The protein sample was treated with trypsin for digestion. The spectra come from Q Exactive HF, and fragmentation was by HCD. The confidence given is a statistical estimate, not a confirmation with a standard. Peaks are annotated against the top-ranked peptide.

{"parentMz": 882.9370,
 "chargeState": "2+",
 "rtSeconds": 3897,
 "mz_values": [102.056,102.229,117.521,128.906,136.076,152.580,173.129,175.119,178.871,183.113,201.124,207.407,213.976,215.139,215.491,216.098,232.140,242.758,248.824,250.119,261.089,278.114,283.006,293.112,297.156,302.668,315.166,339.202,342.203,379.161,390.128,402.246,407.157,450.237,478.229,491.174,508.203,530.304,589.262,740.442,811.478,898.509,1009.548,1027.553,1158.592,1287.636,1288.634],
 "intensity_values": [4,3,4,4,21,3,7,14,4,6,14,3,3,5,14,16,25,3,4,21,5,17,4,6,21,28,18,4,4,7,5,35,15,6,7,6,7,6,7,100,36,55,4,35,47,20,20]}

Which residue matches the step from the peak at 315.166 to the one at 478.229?
The residue matching the gap of 163.063 is tyrosine (Y), residue mass 163.063.

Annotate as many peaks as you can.
- y7, 740.442
- y9, 898.509
- y11, 1158.592
- y8, 811.478
- y10, 1027.553
- y4, 402.246
- y2, 232.140
- b3-H2O, 297.156
- int NY-CO, 250.119
- immonium Y, 136.076
- y12 13C, 1288.634
- y12, 1287.636
- b3, 315.166
- int NY, 278.114
- int TN, 216.098
- int NYE, 407.157
- b2, 201.124
- y1, 175.119
- int TNYE, 508.203
- b4, 478.229
- int TNY, 379.161
- b5-H2O, 589.262
- a2, 173.129
- b2-H2O, 183.113
- a4, 450.237
- y5, 530.304
- int YE, 293.112
- int EM, 261.089
- y10-H2O, 1009.548
- int PLQ, 339.202
- immonium E, 102.056

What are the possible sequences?
VTNYEMESAPLQGLGR
Estimated confidence: 99%
Competing matches: none found

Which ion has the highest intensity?
That's y7 at m/z 740.442, in other words the last 7 residues (PLQGLGR), charge 1+.

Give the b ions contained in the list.
b2, b3 and b4.

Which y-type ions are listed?
y1, y2, y4, y5, y7, y8, y9, y10, y11 and y12.